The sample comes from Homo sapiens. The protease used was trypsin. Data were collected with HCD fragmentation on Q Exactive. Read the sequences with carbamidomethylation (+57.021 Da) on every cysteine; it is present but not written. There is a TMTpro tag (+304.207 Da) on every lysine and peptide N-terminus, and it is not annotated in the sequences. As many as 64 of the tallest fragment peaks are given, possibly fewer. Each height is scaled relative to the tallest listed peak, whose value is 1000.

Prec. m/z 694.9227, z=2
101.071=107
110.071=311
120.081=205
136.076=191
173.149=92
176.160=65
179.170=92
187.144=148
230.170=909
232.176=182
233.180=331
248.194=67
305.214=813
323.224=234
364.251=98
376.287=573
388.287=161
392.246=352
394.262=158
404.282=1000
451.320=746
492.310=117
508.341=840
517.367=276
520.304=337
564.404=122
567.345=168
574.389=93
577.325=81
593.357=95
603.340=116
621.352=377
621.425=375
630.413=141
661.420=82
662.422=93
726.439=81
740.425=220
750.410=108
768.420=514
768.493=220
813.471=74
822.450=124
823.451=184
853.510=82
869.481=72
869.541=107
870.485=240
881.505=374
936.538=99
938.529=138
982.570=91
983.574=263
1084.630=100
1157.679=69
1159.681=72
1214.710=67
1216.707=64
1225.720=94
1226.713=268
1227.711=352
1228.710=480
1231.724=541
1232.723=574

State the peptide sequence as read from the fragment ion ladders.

With m/z 694.9227 and charge 2+, the precursor has a neutral mass of 1387.831 Da.

y ladder as read from the C-terminus, with water plus a proton (19.018) as the base:
y1 451.320: +432.302 = K(+304.21)
y2 508.341: +57.021 = G
y3 621.425: +113.084 = L/I
y4 768.493: +147.068 = F
y5 869.541: +101.048 = T
Gap between the last y ion and the whole peptide (MH+): 519.30 = a gap consistent with N + T, or Q + S, after taking off the terminal +304.21

The b-ion series, read from the N-terminus, with a start of 1.007 (one proton):
b1 392.246: +391.239 = S with the terminal +304.21
b2 520.304: +128.058 = Q
b3 621.352: +101.048 = T
b4 768.420: +147.068 = F
b5 881.505: +113.085 = L/I
b6 938.529: +57.024 = G
The gap from the last b ion to the whole peptide (MH+, less water) is 432.30, which corresponds to K(+304.21)

Calculated mass 1387.832 Da; matched peptide SQTFLGK. The steps do not tell L from I, so the letters chosen there are not shown by the ladders.

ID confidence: secure, 99%
Interpreted peaks: 101.07 -> immonium Q, 120.08 -> immonium F, 305.21 -> intact tag, 364.25 -> a1, 392.25 -> b1, 451.32 -> y1, 492.31 -> a2, 508.34 -> y2, 520.30 -> b2, 593.36 -> a3, 603.34 -> b3-H2O, 621.35 -> b3, 621.43 -> y3, 740.43 -> a4, 750.41 -> b4-H2O, 768.42 -> b4, 768.49 -> y4, 853.51 -> a5, 869.54 -> y5, 881.51 -> b5, 938.53 -> b6